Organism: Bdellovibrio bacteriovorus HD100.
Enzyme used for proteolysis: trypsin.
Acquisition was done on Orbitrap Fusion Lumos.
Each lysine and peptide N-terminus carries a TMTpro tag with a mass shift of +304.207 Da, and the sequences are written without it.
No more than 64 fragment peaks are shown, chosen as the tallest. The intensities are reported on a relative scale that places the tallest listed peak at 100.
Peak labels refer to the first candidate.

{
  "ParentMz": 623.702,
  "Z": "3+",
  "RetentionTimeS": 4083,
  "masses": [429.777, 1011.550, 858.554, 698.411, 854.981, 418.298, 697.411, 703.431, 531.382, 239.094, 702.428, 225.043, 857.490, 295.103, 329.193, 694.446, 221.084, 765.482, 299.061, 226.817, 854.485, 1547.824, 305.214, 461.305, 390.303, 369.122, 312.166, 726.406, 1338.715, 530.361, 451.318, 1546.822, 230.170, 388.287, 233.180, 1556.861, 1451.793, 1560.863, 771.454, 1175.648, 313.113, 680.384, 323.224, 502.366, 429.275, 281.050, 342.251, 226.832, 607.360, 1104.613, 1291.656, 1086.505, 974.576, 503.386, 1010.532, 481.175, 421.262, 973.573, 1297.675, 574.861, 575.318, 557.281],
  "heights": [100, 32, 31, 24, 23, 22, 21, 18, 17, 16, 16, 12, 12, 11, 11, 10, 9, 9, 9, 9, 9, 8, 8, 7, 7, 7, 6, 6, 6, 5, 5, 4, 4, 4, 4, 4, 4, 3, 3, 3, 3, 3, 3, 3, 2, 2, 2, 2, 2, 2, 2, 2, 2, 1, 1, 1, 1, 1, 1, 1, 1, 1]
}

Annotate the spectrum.
y3 = 329.193, y5 = 858.554, y5²⁺ = 429.777, y6 = 973.573, y7 = 1104.613, y8 = 1175.648, y9 = 1338.715, y10 = 1451.793, y10²⁺ = 726.406, b1 = 418.298, b2 = 531.382, b3 = 694.446, b4 = 765.482, b6 = 1011.550, y3-NH3 = 312.166, y5-NH3²⁺ = 421.262, a1 = 390.303, a2 = 503.386, internal YAMD = 481.175, internal PK-CO = 502.366, internal PK = 530.361, intact tag = 305.214

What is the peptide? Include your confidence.
IIYAMDPKPGR
Chance of being right: 0.99
Next best: none found

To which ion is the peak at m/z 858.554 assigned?
The ion at m/z 858.554 is y5, corresponding to the last 5 residues (PKPGR), charge 1+.

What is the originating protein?
RNA polymerase sigma-54 factor (rpoN, Q6MPK9), residues 251 to 261.